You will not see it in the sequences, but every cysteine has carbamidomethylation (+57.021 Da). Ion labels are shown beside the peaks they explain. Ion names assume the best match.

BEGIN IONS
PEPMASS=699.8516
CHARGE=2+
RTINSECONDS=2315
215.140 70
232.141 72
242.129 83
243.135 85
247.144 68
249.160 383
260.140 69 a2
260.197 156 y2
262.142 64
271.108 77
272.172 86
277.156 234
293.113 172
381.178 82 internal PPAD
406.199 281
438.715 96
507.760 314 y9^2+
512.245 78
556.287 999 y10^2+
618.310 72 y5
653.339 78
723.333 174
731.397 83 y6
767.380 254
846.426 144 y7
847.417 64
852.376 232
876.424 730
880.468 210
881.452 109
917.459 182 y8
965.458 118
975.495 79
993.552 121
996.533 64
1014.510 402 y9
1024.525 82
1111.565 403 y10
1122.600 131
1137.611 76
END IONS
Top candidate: WTPPADLNDEIK
Chance of being right: 99%
Modified residues: none
Formula: C63H95N15O21
Calculated mass: 1397.6827 Da
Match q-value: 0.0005
From protein: Defense protein Hdd11 (LOC113516725, A0ABM3N2R1)
Protein positions: 130-141

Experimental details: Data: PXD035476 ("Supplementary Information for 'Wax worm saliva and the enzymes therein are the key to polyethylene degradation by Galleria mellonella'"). Sample origin: Galleria mellonella. Sample conditions: material: saliva; time: larva; medium: beeswax. Proteolytic enzyme: trypsin. Data acquired on Q Exactive HF.